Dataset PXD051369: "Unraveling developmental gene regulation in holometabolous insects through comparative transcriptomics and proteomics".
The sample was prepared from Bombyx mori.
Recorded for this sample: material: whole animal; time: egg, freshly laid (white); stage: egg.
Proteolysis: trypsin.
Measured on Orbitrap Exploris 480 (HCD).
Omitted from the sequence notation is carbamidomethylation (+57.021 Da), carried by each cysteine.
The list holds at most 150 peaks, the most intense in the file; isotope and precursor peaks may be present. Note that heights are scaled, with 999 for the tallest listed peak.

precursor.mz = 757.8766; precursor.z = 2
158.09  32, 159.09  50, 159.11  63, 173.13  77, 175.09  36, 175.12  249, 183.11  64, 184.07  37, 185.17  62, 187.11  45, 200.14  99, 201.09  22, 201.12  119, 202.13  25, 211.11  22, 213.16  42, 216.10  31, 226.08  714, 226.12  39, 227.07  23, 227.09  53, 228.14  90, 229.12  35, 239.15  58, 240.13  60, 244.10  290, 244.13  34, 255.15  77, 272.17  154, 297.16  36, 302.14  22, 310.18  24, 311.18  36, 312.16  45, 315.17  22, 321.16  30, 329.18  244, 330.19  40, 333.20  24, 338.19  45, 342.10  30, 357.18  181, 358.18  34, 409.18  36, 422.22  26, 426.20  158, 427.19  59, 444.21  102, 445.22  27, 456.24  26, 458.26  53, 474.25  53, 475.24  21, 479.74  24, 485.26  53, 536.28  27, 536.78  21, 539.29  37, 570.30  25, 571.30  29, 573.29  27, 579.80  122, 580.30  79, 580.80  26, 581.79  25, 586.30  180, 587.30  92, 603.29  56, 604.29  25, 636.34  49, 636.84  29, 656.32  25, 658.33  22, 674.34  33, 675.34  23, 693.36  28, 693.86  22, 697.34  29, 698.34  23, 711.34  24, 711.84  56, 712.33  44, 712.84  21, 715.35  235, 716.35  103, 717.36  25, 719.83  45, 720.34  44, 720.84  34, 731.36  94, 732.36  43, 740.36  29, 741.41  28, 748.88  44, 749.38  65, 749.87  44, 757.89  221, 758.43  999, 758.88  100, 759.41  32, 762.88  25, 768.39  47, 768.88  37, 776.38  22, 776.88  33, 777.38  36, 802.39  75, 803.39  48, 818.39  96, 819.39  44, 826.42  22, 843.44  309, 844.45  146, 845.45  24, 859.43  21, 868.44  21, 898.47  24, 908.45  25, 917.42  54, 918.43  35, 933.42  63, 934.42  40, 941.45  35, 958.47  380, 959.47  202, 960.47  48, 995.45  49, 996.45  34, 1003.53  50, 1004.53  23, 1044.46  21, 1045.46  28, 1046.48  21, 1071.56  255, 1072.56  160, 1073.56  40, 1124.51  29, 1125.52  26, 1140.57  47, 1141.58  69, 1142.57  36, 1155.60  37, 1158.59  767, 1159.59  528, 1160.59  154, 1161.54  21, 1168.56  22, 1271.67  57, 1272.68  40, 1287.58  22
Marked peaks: 1158.59 is y9, 226.08 is b2-H2O, 1159.59 is y9 M+1, 958.47 is y7, 843.44 is y6, 244.10 is b2, 1071.56 is y8, 175.12 is y1, 329.18 is a3, 715.35 is y5, 757.89 is parent 2+, 959.47 is y7 M+1, 357.18 is b3, 586.30 is y4, 1072.56 is y8 M+1, 426.20 is b4-H2O, 1160.59 is y9 M+2, 844.45 is y6 M+1, 579.80 is y9 2+, 201.12 is internal IS, 716.35 is y5 M+1, 444.21 is b4, 200.14 is internal NI-CO, 587.30 is y4 M+1, 228.14 is internal NI, 580.30 is y9 2+ M+1, 173.13 is internal IS-CO, 749.38 is parent-NH3 2+, 183.11 is internal IS-H2O, 1271.67 is y10, 485.26 is y3, 636.34 is y10 2+, 960.47 is y7 M+2, 1140.57 is y9-H2O, 338.19 is y2, 748.88 is parent-H2O 2+, 749.87 is parent-NH3 2+ M+1, 1272.68 is y10 M+1, 330.19 is a3 M+1, 1073.56 is y8 M+2, 539.29 is b5-H2O, 297.16 is internal NIS-H2O, 941.45 is y7-NH3, 229.12 is internal LD, 358.18 is b3 M+1, 244.13 is internal DK, 158.09 is y1-NH3, 216.10 is a2, 321.16 is y2-NH3, 636.84 is y10 2+ M+1, 697.34 is y5-H2O, 693.36 is y11 2+, 536.28 is y8 2+, 580.80 is y9 2+ M+2, 422.22 is y6 2+, 202.13 is internal IS M+1, 717.36 is y5 M+2, 479.74 is y7 2+, 845.45 is y6 M+2, 227.07 is b2-NH3, 698.34 is y5-H2O M+1, 826.42 is y6-NH3, 693.86 is y11 2+ M+1, 315.17 is internal NIS, 536.78 is y8 2+ M+1
Top candidate: [+42.0106]-SNISLDKETFYR
Certainty: probable
Other contenders: -
PTMs: acetylation on the N-terminus; Molecular formula: C67H103N17O23; Precursor error: -1.7 ppm; Intensity explained: 63%; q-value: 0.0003; Neutral mass: 1513.739 Da; Residues whose order the peaks leave open: none